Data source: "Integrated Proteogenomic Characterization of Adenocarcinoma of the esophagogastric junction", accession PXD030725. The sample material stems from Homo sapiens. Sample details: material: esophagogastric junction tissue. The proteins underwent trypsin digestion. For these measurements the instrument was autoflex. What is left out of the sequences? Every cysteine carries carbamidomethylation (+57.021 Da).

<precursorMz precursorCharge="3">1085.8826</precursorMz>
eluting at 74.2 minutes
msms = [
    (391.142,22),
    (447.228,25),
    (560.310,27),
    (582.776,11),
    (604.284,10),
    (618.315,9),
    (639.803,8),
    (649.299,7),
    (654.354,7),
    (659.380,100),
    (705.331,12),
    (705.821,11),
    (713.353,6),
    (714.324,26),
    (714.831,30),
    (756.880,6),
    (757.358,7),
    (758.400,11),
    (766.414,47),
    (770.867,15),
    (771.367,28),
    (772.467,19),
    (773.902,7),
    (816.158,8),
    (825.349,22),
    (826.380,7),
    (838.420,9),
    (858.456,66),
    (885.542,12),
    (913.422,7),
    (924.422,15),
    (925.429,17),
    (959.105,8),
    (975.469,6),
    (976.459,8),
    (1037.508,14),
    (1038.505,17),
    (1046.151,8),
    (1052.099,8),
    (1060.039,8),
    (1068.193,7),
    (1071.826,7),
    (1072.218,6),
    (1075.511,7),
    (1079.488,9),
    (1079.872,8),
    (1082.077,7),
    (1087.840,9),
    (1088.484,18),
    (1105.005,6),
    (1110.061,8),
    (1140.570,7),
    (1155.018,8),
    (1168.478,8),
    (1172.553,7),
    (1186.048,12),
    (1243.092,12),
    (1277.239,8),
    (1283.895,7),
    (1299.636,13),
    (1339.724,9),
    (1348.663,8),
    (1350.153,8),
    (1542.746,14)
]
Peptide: HSMGPDTVVITSSDLPSPQGSNYLIVLGSQR
Match probability: 0.90
PTMs: none
Calculated mass: 3254.6241 Da
Mass error: +0.6 ppm
Explained intensity: 57%
Backbone bonds with an ion: 12 of 30
Organism: Homo sapiens
Cleavage: one end was not made by the enzyme
Stretches of unproven order: H1-V8, T11-D14, P16-S17, P18-Q19, G20-Y23, G28-R31
Interpreted peaks: 447.228 y(4), 560.310 y(5), 604.284 b(12)-H2O^2, 659.380 y(6), 705.331 b(14)-H2O^2, 714.324 b(14)^2, 714.831 b(14)^2 13C, 766.414 y(14)^2, 770.867 b(15)^2, 772.467 y(7), 825.349 b(8), 858.456 y(16)^2, 885.542 y(8), 924.422 b(9), 925.429 b(9) 13C, 975.469 b(19)^2, 1037.508 b(10), 1038.505 b(10) 13C, 1079.872 p-H2O^3, 1110.061 y(21)^2, 1186.048 b(23)^2, 1348.663 b(26)^2